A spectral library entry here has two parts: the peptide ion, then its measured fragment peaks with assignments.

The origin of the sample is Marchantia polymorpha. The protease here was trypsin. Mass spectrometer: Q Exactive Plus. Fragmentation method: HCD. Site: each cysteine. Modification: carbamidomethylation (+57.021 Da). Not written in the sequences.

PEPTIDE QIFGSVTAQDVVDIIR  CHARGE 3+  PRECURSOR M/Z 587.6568
101.071 : 28 a1; 102.055 : 7;
120.080 : 44 immonium F; 129.102 : 8;
136.075 : 8; 171.111 : 6;
171.148 : 5; 173.091 : 10 internal TA;
173.128 : 15 internal VT-CO; 175.118 : 25 y1;
187.107 : 12 internal SV; 197.127 : 11;
199.179 : 9 internal II-CO; 200.102 : 18 internal AQ;
201.123 : 8 internal VT; 214.118 : 6;
214.154 : 21 a2; 215.102 : 6 internal DV;
227.065 : 6; 227.174 : 8 internal II;
238.080 : 7; 242.148 : 13 b2;
244.092 : 20 internal QD; 256.091 : 8;
274.100 : 7; 288.200 : 14 y2;
298.102 : 11; 301.147 : 7 internal TAQ;
315.128 : 15 internal AQD; 341.180 : 7;
349.185 : 12; 358.189 : 21;
369.176 : 10; 375.202 : 6;
384.703 : 8; 393.708 : 12;
401.285 : 37 y3; 416.174 : 8 internal TAQD;
456.217 : 5; 470.266 : 21 y8-H2O^2+;
474.235 : 6; 498.229 : 11;
515.253 : 16 b5-H2O; 516.242 : 6 b5-NH3;
516.311 : 56 y4; 533.272 : 6 b5;
596.315 : 5; 597.297 : 7;
614.327 : 13 b6-H2O; 615.381 : 100 y5;
632.337 : 11 b6; 686.344 : 8;
697.365 : 11; 714.446 : 42 y6;
715.370 : 14 b7-H2O; 733.389 : 8 b7;
786.407 : 6 b8-H2O; 787.396 : 26 b8-NH3;
829.473 : 83 y7; 940.500 : 16 y8-NH3;
957.535 : 23 y8; 1028.568 : 6 y9;
1029.481 : 6; 1047.500 : 8 b10
How sure: very strong

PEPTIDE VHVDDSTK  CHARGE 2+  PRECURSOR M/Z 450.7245
100.087 : 2; 101.071 : 5;
102.055 : 5; 104.071 : 11;
110.072 : 29 immonium H; 110.079 : 2;
112.087 : 2; 114.056 : 3;
116.071 : 3; 120.081 : 2;
122.081 : 15; 127.050 : 3;
127.073 : 4; 128.071 : 3;
129.102 : 40 y1-H2O; 130.086 : 18 y1-NH3;
132.066 : 3; 133.043 : 2;
134.080 : 2; 136.076 : 6;
138.066 : 3; 139.072 : 8;
143.118 : 5; 147.113 : 28 y1;
152.071 : 2; 156.077 : 3;
158.092 : 3; 159.100 : 2;
164.119 : 4; 166.061 : 35;
171.077 : 2; 173.092 : 2;
175.119 : 16; 185.165 : 3;
201.123 : 3; 209.139 : 23 a2;
220.108 : 23; 230.147 : 2 y2-H2O;
237.134 : 65 b2; 240.133 : 3;
244.165 : 3; 248.160 : 9 y2;
322.187 : 8; 330.131 : 2 internal VDD;
335.192 : 15 y3; 336.202 : 7 b3;
352.160 : 3 internal HVD; 362.025 : 2;
392.186 : 5 y7-H2O^2+; 401.148 : 2;
401.190 : 100 y7^2+; 407.207 : 2;
432.226 : 2; 441.736 : 2;
467.187 : 6 internal HVDD; 565.246 : 17 y5;
611.325 : 5; 635.278 : 3 b6-H2O;
637.259 : 3; 646.304 : 3 y6-H2O;
653.289 : 3 b6; 658.300 : 3;
664.314 : 62 y6; 801.370 : 4 y7
How sure: very strong

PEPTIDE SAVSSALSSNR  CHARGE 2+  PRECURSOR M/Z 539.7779
101.071 : 10; 102.055 : 4;
104.071 : 7; 110.072 : 4;
120.081 : 5; 122.081 : 11;
127.050 : 4; 127.086 : 4;
129.102 : 19; 130.086 : 6;
131.081 : 26 a2; 136.075 : 13;
138.055 : 4; 143.118 : 14 internal AV-CO;
147.077 : 4; 147.113 : 8;
155.081 : 4; 159.076 : 48 b2;
159.113 : 16 internal VS-CO; 169.097 : 5 internal VS-H2O;
171.112 : 7 internal AV; 175.119 : 13 y1;
186.123 : 10; 187.107 : 19 internal VS;
187.124 : 4; 197.128 : 5;
199.107 : 4; 201.123 : 4 internal LS;
213.124 : 16; 226.119 : 4;
228.098 : 5; 232.140 : 7;
237.122 : 11; 240.134 : 4 b3-H2O;
244.164 : 12; 256.128 : 6;
256.164 : 5; 258.144 : 20 b3;
300.060 : 7; 301.058 : 12;
327.166 : 7 b4-H2O; 345.174 : 7 b4;
345.214 : 6; 366.679 : 6;
376.192 : 9 y3; 432.212 : 9 b5;
432.715 : 14; 463.225 : 35 y4;
503.247 : 4 b6; 521.763 : 4;
576.310 : 34 y5; 600.272 : 4;
635.305 : 8; 647.346 : 29 y6;
716.360 : 4 y7-H2O; 734.379 : 35 y7;
767.374 : 4; 785.394 : 6;
801.382 : 6; 803.391 : 7 y8-H2O;
821.408 : 100 y8; 863.419 : 5;
864.430 : 13; 920.472 : 16 y9
How sure: very strong